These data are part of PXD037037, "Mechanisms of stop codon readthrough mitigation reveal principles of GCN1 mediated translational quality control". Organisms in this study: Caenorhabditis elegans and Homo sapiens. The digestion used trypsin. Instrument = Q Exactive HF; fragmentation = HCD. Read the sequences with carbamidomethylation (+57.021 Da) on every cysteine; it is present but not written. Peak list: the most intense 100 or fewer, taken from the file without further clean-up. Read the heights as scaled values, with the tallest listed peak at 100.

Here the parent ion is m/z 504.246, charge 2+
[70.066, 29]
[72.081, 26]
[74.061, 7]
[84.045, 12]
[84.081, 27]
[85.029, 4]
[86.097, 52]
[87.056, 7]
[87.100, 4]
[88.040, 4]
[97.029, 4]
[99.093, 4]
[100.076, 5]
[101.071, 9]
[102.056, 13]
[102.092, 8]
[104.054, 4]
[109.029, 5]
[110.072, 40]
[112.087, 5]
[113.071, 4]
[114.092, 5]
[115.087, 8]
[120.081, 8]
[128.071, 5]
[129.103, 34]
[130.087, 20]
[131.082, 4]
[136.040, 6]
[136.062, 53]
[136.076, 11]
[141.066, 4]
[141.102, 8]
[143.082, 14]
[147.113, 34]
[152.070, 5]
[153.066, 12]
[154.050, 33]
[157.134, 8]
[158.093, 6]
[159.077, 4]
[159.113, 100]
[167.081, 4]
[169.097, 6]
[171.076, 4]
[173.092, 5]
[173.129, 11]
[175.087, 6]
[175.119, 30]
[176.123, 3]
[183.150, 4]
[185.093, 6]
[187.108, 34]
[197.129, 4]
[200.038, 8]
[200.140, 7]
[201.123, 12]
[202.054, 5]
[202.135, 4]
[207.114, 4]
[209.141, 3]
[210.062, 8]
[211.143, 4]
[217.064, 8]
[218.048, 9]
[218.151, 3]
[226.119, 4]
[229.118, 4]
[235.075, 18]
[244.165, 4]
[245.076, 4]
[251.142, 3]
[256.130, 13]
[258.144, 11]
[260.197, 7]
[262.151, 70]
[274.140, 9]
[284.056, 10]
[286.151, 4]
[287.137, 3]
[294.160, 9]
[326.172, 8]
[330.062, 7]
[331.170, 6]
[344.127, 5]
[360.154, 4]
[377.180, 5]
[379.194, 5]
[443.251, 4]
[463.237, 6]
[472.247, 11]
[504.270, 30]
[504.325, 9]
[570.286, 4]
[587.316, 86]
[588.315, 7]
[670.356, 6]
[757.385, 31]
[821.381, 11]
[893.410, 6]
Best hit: SVSM(+15.99)PLDSR
Certainty: confident
Mods: oxidation on M4
Calculated mass: 1006.4753 Da
Share of listed intensity explained: 49%
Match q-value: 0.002
Taxon: Caenorhabditis elegans
Observed mass: 1006.477 Da
Stretches of unproven order: S1-V2, P5-L6
Peak labels: 175.119 [y1] | 262.151 [y2] | 377.180 [y3] | 587.316 [y5] | 294.160 [y5++] | 821.381 [y7] | 187.108 [b2] | 274.140 [b3] | 158.093 [y1-NH3] | 360.154 [y3-NH3] | 472.247 [y4-H2O] | 570.286 [y5-NH3] | 670.356 [y6-CH4SO] | 757.385 [y7-CH4SO] | 169.097 [b2-H2O] | 256.130 [b3-H2O] | 159.113 [a2] | 183.150 [int. PL-CO] | 201.123 [int. LD-CO] | 211.143 [int. PL] | 217.064 [int. SM(+15.99)-H2O] | 229.118 [int. LD] | 235.075 [int. SM(+15.99)] | 326.172 [int. PLD] | 70.066 [imm P] | 72.081 [imm V] | 86.097 [imm L/I] | 88.040 [imm D] | 104.054 [imm M] | 112.087 [imm R-NH3] | 87.100 [imm L/I isotope] | 176.123 [y1 isotope] | 588.315 [y5 isotope]